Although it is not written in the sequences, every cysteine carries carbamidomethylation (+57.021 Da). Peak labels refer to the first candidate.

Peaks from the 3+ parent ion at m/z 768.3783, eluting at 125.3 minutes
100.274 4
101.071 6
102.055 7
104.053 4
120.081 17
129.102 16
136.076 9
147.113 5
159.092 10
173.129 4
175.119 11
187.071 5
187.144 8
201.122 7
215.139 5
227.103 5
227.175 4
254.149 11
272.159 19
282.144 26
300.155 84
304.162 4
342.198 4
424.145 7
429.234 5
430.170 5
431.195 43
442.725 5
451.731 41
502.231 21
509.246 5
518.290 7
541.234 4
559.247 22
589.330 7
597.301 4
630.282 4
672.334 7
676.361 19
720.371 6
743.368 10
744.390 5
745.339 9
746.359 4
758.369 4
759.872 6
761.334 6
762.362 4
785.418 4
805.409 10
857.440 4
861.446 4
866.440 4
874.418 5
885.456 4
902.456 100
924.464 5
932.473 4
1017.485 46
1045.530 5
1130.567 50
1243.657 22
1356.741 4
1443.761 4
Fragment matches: y1 = 175.12; y2 = 304.16; y4 = 518.29; y5 = 589.33; y6 = 676.36; y7 = 805.41; y8 = 902.46; y8^2 = 451.73; y9 = 1017.49; y9^2 = 509.25; y10 = 1130.57; y11 = 1243.66; y12 = 1356.74; y13 = 1443.76; b2 = 187.07; b3 = 300.16; b4 = 431.20; b5 = 502.23; b7 = 745.34; y8-H2O^2 = 442.73; b3-H2O = 282.14; a3 = 272.16; internal SL-CO = 173.13; internal TI-CO = 187.14; internal SL = 201.12; internal TI = 215.14; internal PE = 227.10; internal LI = 227.18; internal DSLI = 429.23; internal AGWD = 430.17; immonium E = 102.06; immonium M = 104.05; immonium W = 159.09
Rank 1: (+42.01)-GSLMAGWDSLILDPESATIER, probability 0.99
Mods: acetylation on the N-terminus; Chemical formula: C100H159N25O35S; Calculated mass: 2302.1151 Da; Precursor error: -0.9 ppm; Intensity explained: 75%; Order taken from the database: G1-S2, G6-W7, T18-I19

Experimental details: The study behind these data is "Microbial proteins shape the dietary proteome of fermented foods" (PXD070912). Bead-beating lysis in 5% SDS, S-Trap digestion with trypsin, 1 µg peptides on 75 cm PepMap C18 nanoLC, 140 min gradient, Orbitrap Exploris 480 DDA top-15. Experimental condition: material: tempeh; extract: SDS lysate, S-Trap tryptic peptides. Protease used: trypsin. Fragmentation was carried out by HCD, with Orbitrap Exploris 480 as the instrument.